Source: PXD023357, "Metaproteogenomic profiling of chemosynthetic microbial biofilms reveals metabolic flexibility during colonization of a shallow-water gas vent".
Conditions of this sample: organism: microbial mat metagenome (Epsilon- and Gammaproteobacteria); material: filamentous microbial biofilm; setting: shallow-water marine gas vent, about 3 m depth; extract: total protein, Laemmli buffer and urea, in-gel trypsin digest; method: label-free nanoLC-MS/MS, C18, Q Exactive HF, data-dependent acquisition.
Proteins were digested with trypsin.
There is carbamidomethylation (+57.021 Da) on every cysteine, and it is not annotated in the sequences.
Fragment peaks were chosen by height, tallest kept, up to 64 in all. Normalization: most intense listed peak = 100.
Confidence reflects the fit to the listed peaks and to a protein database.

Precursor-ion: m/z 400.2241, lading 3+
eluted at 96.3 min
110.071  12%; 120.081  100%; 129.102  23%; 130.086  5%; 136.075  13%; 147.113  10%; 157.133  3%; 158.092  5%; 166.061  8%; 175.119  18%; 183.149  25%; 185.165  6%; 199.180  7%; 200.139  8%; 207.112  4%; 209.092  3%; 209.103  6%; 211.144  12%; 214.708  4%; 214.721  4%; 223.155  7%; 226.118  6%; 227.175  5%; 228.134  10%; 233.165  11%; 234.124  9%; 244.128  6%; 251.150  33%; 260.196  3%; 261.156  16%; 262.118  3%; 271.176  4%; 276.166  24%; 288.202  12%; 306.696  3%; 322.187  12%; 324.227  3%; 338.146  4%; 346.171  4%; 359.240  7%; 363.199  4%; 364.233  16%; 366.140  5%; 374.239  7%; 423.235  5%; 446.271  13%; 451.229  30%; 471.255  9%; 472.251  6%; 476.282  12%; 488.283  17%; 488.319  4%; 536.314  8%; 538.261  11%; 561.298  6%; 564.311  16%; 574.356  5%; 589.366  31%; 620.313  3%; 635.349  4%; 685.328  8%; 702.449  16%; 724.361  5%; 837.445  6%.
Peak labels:
immonium H 110.071
immonium F 120.081
y1-H2O 129.102
y1-NH3 130.086
y1 147.113
int NL-CO 200.139
int HA 209.103
a2 223.155
b4²⁺ 226.118
int NL 228.134
int FN-CO 234.124
y2-NH3 244.128
b2 251.150
y2 261.156
int FN 262.118
b3 322.187
int HAE 338.146
y3 374.239
a4 423.235
b4 451.229
y4-NH3 471.255
y4 488.283
a5 536.314
b5 564.311
y5 635.349
Potential peptides:
#1 IHAELFNLNK, firm
Mods: none; Molecular formula: C55H87N15O15; Calculated monoisotopic mass: 1197.6506 Da; Error: -0.1 ppm; Measured neutral mass: 1197.650 Da